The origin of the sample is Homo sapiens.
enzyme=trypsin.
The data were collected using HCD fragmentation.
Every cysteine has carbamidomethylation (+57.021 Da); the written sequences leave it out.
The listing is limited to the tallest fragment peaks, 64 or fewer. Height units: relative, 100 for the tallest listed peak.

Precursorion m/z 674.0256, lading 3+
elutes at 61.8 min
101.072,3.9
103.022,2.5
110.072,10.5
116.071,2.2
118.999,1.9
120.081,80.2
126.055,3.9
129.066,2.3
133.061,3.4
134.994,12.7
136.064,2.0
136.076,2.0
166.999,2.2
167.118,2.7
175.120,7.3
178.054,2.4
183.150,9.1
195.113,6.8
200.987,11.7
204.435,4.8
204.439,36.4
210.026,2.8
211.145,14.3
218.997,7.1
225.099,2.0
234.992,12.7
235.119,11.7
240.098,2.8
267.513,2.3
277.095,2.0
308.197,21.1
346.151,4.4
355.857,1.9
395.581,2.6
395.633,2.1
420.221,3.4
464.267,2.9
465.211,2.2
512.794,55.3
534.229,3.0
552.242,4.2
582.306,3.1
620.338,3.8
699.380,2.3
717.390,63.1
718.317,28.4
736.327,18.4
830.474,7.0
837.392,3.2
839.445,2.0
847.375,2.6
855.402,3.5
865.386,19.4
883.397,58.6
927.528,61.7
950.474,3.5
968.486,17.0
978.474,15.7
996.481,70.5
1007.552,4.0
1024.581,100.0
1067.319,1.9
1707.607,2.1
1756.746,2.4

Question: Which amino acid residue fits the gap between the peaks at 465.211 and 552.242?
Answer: The gap is 87.031, which matches serine (S), residue mass 87.032.

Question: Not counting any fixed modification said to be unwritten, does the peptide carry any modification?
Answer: No, none.

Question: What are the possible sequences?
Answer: HPETSPSFLPPLPSLGTSR
Match probability: 0.99

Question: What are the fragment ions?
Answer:
m/z 175.120: y1
m/z 420.221: y4
m/z 620.338: y6
m/z 717.390: y7
m/z 830.474: y8
m/z 927.528: y9
m/z 464.267: y9^2
m/z 1024.581: y10
m/z 512.794: y10^2
m/z 235.119: b2
m/z 465.211: b4
m/z 552.242: b5
m/z 736.327: b7
m/z 883.397: b8
m/z 996.481: b9
m/z 699.380: y7-18
m/z 1007.552: y10-17
m/z 346.151: b3-18
m/z 534.229: b5-18
m/z 718.317: b7-18
m/z 865.386: b8-18
m/z 978.474: b9-18
m/z 855.402: a8
m/z 968.486: a9
m/z 167.118: int PP-28
m/z 183.150: int LP-28
m/z 195.113: int PP
m/z 211.145: int LP
m/z 308.197: int LPP
m/z 110.072: imm(H)
m/z 120.081: imm(F)

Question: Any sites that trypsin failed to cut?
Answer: No.

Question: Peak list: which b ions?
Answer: b2, b4, b5, b7, b8 and b9.

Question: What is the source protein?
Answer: Protein KRBA1 (KRBA1, A5PL33), residues 225 to 243.

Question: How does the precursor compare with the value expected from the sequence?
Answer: By calculation the m/z is 674.0215, which means an error of +6.1 ppm.